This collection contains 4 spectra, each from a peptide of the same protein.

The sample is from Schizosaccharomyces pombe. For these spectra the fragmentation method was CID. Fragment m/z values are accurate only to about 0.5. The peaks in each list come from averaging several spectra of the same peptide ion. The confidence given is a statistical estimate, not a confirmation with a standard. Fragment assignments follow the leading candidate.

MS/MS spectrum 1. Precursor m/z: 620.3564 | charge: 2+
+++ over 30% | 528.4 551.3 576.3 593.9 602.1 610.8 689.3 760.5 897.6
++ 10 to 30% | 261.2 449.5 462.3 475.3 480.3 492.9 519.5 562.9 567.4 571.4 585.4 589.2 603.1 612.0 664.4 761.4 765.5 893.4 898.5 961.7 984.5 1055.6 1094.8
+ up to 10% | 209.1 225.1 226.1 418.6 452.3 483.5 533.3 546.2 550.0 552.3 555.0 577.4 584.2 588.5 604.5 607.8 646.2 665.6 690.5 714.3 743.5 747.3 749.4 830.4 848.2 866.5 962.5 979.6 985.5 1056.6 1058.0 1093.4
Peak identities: 261.2 -> y2 | 475.3 -> y4 | 576.3 -> y5 | 689.3 -> y6 | 760.5 -> y7 | 897.6 -> y8 | 449.5 -> y8(2+) | 984.5 -> y9 | 492.9 -> y9(2+) | 1055.6 -> y10 | 528.4 -> y10(2+) | 480.3 -> b5 | 551.3 -> b6 | 664.4 -> b7 | 765.5 -> b8 | 866.5 -> b9 | 979.6 -> b10 | 743.5 -> y7-NH3 | 519.5 -> y10-H2O(2+) | 462.3 -> b5-H2O | 533.3 -> b6-H2O | 747.3 -> b8-H2O | 452.3 -> a5 | 552.3 -> b6 iso1 | 577.4 -> y5 iso1 | 665.6 -> b7 iso1 | 761.4 -> y7 iso1 | 898.5 -> y8 iso1 | 985.5 -> y9 iso1 | 1056.6 -> y10 iso1
Candidates: {"ALASHALTTLNK": "firm"}

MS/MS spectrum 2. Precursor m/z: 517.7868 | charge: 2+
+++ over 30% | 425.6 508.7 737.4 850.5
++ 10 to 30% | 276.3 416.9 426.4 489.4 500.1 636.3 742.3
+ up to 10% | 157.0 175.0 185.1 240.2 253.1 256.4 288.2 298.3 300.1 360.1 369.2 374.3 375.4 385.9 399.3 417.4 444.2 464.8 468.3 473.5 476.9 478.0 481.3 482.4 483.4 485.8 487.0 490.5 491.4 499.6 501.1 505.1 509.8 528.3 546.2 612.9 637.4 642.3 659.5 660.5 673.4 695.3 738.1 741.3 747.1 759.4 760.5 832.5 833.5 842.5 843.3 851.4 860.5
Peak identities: 276.3 -> y2 | 375.4 -> y3 | 489.4 -> y4 | 636.3 -> y5 | 737.4 -> y6 | 850.5 -> y7 | 425.6 -> y7(2+) | 185.1 -> b2 | 298.3 -> b3 | 399.3 -> b4 | 546.2 -> b5 | 660.5 -> b6 | 759.4 -> b7 | 860.5 -> b8 | 416.9 -> y7-H2O(2+) | 528.3 -> b5-H2O | 742.3 -> b7-NH3 | 842.5 -> b8-H2O | 508.7 -> prec-H2O(2+) | 490.5 -> y4 iso1 | 637.4 -> y5 iso1 | 760.5 -> b7 iso1 | 851.4 -> y7 iso1
Candidates: {"ALLTM(+15.99)NVTR": "firm"}

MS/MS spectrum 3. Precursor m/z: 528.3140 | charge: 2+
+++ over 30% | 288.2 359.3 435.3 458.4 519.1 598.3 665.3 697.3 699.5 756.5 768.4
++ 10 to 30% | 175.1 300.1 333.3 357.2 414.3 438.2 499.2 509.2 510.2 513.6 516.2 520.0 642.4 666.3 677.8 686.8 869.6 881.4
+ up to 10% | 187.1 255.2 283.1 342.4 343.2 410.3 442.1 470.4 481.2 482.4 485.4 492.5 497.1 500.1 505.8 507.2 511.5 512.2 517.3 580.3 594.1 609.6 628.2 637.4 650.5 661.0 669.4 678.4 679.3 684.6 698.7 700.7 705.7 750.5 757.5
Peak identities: 175.1 -> y1 | 288.2 -> y2 | 359.3 -> y3 | 458.4 -> y4 | 642.4 -> y6 | 699.5 -> y7 | 756.5 -> y8 | 869.6 -> y9 | 435.3 -> y9(2+) | 187.1 -> b2 | 300.1 -> b3 | 357.2 -> b4 | 414.3 -> b5 | 598.3 -> b7 | 697.3 -> b8 | 768.4 -> b9 | 881.4 -> b10 | 509.2 -> b6-H2O | 580.3 -> b7-H2O | 679.3 -> b8-H2O | 750.5 -> b9-H2O | 669.4 -> a8 | 519.1 -> prec-H2O(2+) | 757.5 -> y8 iso1
Candidates: {"DALGGLAVAIR": "firm"}

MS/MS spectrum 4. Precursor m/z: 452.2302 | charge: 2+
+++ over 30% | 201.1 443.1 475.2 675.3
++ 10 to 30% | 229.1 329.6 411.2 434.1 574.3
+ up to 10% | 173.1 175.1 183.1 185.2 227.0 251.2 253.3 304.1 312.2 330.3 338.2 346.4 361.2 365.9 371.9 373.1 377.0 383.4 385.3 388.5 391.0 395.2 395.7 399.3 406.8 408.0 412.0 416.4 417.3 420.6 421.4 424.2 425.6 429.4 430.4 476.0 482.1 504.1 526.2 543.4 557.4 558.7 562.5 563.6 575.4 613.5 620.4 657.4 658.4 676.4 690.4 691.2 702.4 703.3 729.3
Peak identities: 175.1 -> y1 | 304.1 -> y2 | 361.2 -> y3 | 475.2 -> y4 | 574.3 -> y5 | 675.3 -> y6 | 229.1 -> b2 | 330.3 -> b3 | 543.4 -> b5 | 729.3 -> b7 | 657.4 -> y6-H2O | 312.2 -> b3-H2O | 411.2 -> b4-H2O | 201.1 -> a2 | 443.1 -> prec-H2O(2+) | 575.4 -> y5 iso1 | 676.4 -> y6 iso1
Candidates: {"DITVNGER": "firm"}

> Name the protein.
mRNA export factor elf1 (elf1, O14134).

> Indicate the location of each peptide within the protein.
ALASHALTTLNK (317-328), ALLTMNVTR (531-539), DITVNGER (812-819), DALGGLAVAIR (944-954).

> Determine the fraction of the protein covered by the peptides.
Coverage = 40/1057 residues = 4%.